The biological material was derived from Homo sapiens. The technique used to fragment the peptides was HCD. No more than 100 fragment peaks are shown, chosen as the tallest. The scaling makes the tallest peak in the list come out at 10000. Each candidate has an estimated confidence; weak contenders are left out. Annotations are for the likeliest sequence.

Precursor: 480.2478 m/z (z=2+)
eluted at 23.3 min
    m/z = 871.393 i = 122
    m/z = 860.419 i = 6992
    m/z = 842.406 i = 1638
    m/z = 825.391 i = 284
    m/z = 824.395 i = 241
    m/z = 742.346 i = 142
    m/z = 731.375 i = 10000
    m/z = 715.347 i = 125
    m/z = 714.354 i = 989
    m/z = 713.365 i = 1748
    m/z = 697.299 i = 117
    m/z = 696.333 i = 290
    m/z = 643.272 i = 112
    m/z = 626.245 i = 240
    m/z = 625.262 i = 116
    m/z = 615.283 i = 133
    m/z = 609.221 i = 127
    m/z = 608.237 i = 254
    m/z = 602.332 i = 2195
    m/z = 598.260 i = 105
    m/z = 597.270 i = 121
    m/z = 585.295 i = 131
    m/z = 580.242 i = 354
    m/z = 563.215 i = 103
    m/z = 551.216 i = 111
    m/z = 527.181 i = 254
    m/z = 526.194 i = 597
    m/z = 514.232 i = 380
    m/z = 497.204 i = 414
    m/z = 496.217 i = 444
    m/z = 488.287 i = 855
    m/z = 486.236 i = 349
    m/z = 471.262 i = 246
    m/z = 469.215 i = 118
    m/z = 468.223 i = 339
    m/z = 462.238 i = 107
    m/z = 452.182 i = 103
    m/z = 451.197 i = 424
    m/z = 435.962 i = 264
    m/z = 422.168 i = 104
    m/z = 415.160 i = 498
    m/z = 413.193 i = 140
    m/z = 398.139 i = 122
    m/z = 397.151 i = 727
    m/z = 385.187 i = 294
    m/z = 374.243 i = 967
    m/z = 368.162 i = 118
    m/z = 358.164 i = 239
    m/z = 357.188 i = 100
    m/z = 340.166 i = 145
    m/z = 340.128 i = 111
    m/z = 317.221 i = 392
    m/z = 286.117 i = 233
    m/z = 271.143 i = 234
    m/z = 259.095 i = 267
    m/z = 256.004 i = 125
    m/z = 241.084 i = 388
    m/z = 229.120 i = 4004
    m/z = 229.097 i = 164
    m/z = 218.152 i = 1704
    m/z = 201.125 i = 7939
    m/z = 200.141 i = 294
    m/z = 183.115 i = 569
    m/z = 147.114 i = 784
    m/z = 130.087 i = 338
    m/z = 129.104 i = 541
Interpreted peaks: 147.114 is y(1) +K; 218.152 is y(2) +A; 317.221 is y(3) +V; 374.243 is y(4) +G; 488.287 is y(5) +N; 602.332 is y(6) +N; 731.375 is y(7) +E; 860.419 is y(8) +E; 229.120 is b(2) +VE; 358.164 is b(3) +E; 643.272 is b(6) +NNG; 742.346 is b(7) +V; 129.104 is y(1)-H2O; 130.087 is y(1)-NH3; 200.141 is y(2)-H2O; 471.262 is y(5)-NH3; 713.365 is y(7)-H2O; 714.354 is y(7)-NH3; 357.188 is y(7)-H2O²⁺; 842.406 is y(8)-H2O; 625.262 is b(6)-H2O; 626.245 is b(6)-NH3; 201.125 is a(2); 615.283 is a(6); 229.097 is NN internal; 241.084 is EE-H2O internal; 259.095 is EE internal; 271.143 is NGV internal; 286.117 is NNG internal; 385.187 is NNGV internal; 415.160 is ENNG internal
Best candidate: VEENNGVAK [confident]
Modifications: none; Elemental formula: C39H66N12O16; Calculated mass: 958.4720 Da; Error: +9.4 ppm; Share of listed intensity explained: 84%; Bond coverage: 8 of 8; Source protein: Neutral amino acid transporter B(0) (SLC1A5, Q15758); Taxon: Homo sapiens